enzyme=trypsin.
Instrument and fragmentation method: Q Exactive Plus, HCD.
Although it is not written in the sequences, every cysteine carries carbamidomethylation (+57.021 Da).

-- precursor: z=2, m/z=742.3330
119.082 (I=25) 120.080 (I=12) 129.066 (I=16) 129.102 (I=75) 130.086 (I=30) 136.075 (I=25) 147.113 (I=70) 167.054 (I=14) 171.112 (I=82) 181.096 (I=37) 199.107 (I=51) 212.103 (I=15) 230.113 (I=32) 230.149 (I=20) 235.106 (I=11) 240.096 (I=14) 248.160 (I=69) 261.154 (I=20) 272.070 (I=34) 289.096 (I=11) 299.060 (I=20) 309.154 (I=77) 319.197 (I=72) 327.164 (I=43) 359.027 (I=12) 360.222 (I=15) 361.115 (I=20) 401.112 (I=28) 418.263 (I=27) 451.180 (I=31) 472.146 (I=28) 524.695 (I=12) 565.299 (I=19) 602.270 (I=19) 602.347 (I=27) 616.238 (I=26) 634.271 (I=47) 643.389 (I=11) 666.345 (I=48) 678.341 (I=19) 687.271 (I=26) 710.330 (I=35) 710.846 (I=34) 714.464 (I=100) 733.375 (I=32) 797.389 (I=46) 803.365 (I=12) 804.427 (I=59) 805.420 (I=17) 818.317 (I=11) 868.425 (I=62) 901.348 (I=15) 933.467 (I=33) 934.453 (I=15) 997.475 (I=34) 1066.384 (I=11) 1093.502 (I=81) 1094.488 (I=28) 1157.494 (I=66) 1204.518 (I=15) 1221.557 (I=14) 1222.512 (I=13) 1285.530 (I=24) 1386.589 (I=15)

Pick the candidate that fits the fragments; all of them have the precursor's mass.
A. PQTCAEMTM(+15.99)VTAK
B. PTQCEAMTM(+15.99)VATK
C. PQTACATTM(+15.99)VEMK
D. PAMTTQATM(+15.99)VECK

Which one? B, PTQCEAMTM(+15.99)VATK. In terms of matched b and y ions, the counts are 13 for A, 17 for B, 4 for C and 2 for D.

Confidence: very strong
Peak assignments:
147.113 y1
248.160 y2
319.197 y3
418.263 y4
565.299 y5
666.345 y6
797.389 y7
868.425 y8
997.475 y9
1157.494 y10
1386.589 y12
199.107 b2
327.164 b3
616.238 b5
687.271 b6
818.317 b7
1066.384 b9
129.102 y1-H2O
130.086 y1-NH3
230.149 y2-H2O
602.347 y6-CH4SO
804.427 y8-CH4SO
933.467 y9-CH4SO
1093.502 y10-CH4SO
1221.557 y11-CH4SO
634.271 y11-H2O^2+
181.096 b2-H2O
309.154 b3-H2O
901.348 b8-H2O
171.112 a2
710.330 precursor-CH4SO^2+
212.103 internal TQ-H2O
230.113 internal TQ
289.096 internal QC
361.115 internal CEA